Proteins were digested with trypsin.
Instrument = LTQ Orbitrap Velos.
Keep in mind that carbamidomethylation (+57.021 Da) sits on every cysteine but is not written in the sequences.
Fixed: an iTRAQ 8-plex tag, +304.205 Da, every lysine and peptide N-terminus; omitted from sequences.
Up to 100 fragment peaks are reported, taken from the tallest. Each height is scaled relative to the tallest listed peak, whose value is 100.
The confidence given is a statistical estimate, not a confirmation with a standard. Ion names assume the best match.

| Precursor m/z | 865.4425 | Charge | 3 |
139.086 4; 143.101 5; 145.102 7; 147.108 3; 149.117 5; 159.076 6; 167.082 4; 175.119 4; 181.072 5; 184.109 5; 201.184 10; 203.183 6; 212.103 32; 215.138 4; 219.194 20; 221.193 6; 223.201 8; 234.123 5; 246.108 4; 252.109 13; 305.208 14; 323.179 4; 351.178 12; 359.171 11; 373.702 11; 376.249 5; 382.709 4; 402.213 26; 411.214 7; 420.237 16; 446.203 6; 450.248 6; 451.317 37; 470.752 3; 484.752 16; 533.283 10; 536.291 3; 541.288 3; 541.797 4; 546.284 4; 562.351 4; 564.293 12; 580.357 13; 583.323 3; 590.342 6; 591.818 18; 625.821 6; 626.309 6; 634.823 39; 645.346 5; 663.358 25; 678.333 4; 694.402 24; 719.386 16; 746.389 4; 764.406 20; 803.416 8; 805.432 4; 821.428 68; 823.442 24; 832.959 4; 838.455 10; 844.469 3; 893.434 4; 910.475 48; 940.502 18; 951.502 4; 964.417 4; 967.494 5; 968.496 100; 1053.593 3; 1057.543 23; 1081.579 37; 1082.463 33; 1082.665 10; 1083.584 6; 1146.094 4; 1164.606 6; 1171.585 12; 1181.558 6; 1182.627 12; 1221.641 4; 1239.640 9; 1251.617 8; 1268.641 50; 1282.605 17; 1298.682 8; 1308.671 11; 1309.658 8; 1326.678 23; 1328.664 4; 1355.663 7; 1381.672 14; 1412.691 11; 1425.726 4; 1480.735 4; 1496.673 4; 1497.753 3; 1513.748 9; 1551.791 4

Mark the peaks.
y1 +K = 451.317, y2 +E = 580.357, y3 +N = 694.402, y4 +E = 823.442, y5 +S = 910.475, y6 +F = 1057.543, y7 +N = 1171.585, y8 +P = 1268.641, y8²⁺ = 634.823, y9 +S = 1355.663, y9²⁺ = 678.333, y10 +G = 1412.691, y11 +T = 1513.748, b1 +D = 420.237, b3 +GS = 564.293, b4 +V = 663.358, b5 +T = 764.406, b6 +G = 821.428, b7 +F = 968.496, b8 +I = 1081.579, b9 +T = 1182.627, b10 +G = 1239.640, b11 +S = 1326.678, y2-H2O = 562.351, y4-H2O = 805.432, y8-NH3 = 1251.617, y8-H2O²⁺ = 625.821, y8-NH3²⁺ = 626.309, b3-H2O = 546.284, b4-H2O = 645.346, b5-H2O = 746.389, b6-H2O = 803.416, b9-H2O = 1164.606, b10-H2O = 1221.641, b11-H2O = 1308.671, a3 = 536.291, a7 = 940.502, a11 = 1298.682, TG internal = 159.076, PN-CO internal = 184.109, PN internal = 212.103, IT internal = 215.138, TGS internal = 246.108, PNF internal = 359.171, SPNF internal = 446.203

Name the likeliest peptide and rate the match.
DGSVTGFITGSPNFSENEK (0.99)

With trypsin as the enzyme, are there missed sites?
Missed sites: 0.

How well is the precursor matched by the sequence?
Expected m/z 865.4447; deviation -2.5 ppm.

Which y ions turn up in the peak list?
y1, y2, y3, y4, y5, y6, y7, y8, y9, y10 and y11.

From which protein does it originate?
Uncharacterized protein (PHATRDRAFT_49618, B7GB85), residues 912 to 930.